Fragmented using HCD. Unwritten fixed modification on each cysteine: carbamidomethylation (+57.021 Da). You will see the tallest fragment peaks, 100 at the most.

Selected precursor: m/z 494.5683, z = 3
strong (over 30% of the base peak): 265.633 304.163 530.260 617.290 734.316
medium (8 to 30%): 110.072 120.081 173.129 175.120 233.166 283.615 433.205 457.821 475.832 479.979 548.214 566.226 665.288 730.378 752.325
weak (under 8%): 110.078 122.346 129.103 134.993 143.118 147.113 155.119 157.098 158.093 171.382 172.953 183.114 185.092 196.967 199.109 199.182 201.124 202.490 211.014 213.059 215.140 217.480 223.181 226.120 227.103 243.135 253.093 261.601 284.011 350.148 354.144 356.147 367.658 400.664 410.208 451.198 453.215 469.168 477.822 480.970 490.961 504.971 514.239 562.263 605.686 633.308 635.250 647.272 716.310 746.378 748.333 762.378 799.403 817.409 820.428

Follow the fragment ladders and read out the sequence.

Neutral precursor mass: 1480.683 Da, from m/z 494.5683 at charge 3+.

y series from the C-terminal end, starting value H2O + H+ (19.018):
y1 175.120: +156.102 = R
y2 304.163: +129.043 = E
y3 433.205: +129.042 = E
y4 530.260: +97.055 = P
y5 617.290: +87.030 = S
y6 730.378: +113.088 = L/I
y7 817.409: +87.031 = S
Whole peptide (MH+) minus the last y ion: 664.28 = an unread stretch

b series from the N-terminal end, starting value H+ (1.007):
b(n) 350.148: +349.141 = a gap, perhaps W + Y
b(n) 451.198: +101.050 = T
b(n) 566.226: +115.028 = D
b(n) 665.288: +99.062 = V
b(n) 752.325: +87.037 = S

The steps fix [gap 349.141]TDVSLSPEER, where a mass stands for residues that they leave open. Leu and Ile weigh the same, so both are written L.

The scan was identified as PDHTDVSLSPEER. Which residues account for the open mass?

PDH weighs 349.139, for the gap of 349.141.
The peptide's calculated mass is 1480.679 Da.

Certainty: 99%
Fragment annotation:
110.07: immonium H
158.09: y1-NH3
173.13: int SL-CO
175.12: y1
183.11: int SL-H2O
185.09: a2
199.11: int PE-CO
201.12: int SL
227.10: int PE
253.09: int DH
265.63: y4^2+
283.62: b5^2+
304.16: y2
350.15: b3
354.14: int DHT
356.15: int PEE
367.66: b7-H2O^2+
433.21: y3
451.20: b4
453.22: int HTDV
469.17: int DHTD
530.26: y4
548.21: b5-H2O
566.23: b5
617.29: y5
665.29: b6
730.38: y6
734.32: b7-H2O
752.33: b7
799.40: y7-H2O
817.41: y7